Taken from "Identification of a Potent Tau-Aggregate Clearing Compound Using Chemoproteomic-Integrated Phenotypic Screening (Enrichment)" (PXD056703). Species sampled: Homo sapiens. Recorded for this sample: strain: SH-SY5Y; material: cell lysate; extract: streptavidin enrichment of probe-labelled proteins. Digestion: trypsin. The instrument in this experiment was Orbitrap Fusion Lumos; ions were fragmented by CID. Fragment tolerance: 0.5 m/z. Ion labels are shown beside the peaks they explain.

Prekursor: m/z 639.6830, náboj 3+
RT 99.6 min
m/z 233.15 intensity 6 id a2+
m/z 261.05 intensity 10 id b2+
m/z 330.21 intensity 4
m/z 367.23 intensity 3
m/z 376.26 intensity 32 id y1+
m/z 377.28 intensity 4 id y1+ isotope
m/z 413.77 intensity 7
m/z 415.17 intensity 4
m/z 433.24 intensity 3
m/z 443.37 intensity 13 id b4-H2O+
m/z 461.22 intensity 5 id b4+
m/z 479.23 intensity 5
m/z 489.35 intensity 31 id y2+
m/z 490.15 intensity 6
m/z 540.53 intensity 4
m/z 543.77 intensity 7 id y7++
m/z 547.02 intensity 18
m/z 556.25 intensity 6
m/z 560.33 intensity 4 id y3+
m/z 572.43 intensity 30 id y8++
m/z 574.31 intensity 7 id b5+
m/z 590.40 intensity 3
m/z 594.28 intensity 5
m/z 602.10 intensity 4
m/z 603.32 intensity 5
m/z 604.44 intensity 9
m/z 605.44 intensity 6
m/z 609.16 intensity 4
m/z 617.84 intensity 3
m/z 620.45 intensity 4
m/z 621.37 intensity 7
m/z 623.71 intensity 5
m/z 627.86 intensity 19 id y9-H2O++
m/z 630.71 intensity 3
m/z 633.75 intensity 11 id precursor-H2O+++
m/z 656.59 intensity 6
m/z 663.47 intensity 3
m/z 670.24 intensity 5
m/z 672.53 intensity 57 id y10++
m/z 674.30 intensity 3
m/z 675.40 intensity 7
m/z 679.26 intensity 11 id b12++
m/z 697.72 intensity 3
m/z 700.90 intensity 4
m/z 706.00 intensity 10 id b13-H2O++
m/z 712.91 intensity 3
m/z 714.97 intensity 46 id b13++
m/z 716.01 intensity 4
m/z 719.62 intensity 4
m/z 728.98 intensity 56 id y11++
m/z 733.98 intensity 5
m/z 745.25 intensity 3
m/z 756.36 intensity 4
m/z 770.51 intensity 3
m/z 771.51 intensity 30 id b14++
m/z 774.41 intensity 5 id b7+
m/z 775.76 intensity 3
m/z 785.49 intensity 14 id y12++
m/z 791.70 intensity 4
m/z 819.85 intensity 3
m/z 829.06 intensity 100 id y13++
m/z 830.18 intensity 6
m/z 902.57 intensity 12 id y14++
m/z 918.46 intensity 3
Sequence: IFSIIAEGEMHEAIK[TMT6plex]
Assignment confidence: 99%
Molecular formula: C84[13C]4H142N19[15N]O25S | Theoretical neutral mass: 1916.0280 Da | Cleavages seen: 10 of 14 | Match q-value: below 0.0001 | Residues the ladder does not order: A6-E7, E9-E12